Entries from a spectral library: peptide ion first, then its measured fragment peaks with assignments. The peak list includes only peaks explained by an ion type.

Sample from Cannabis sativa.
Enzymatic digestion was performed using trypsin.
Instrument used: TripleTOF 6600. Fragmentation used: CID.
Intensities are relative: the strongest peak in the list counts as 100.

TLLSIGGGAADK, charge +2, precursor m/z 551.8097
129.103 10 = y1-H2O
172.073 2 = int GGG
186.086 2 = int GGA
187.144 93 = a2
199.179 7 = int LL-CO
201.123 10 = int LS
215.138 77 = b2
227.176 2 = int LL
244.127 3 = y2-H2O
262.136 5 = y2
328.220 7 = b3
333.183 4 = y3
397.242 10 = b4-H2O
415.248 9 = b4
444.745 2 = y10++
461.241 7 = y5
510.331 4 = b5-H2O
518.258 13 = y6
542.794 4 = p-H2O++
575.271 95 = y7
688.365 29 = y8
775.391 81 = y9
888.476 100 = y10
Chance of being right: 99%

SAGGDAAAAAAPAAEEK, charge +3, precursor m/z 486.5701
129.102 5 = y1-H2O
159.075 12 = b2
240.133 5 = int AAP
258.150 5 = y2-H2O
322.666 11 = y6++
358.188 7 = y7++
370.141 4 = b5-H2O
476.238 9 = y4
512.216 7 = b7-H2O
530.211 15 = b7
547.274 19 = y5
601.265 24 = b8
644.322 100 = y6
654.291 8 = b9-H2O
672.286 11 = b9
697.345 4 = y7-H2O
715.337 7 = a10
715.365 22 = y7
743.338 15 = b10
786.392 24 = y8
857.428 15 = y9
928.457 5 = y10
Chance of being right: 99%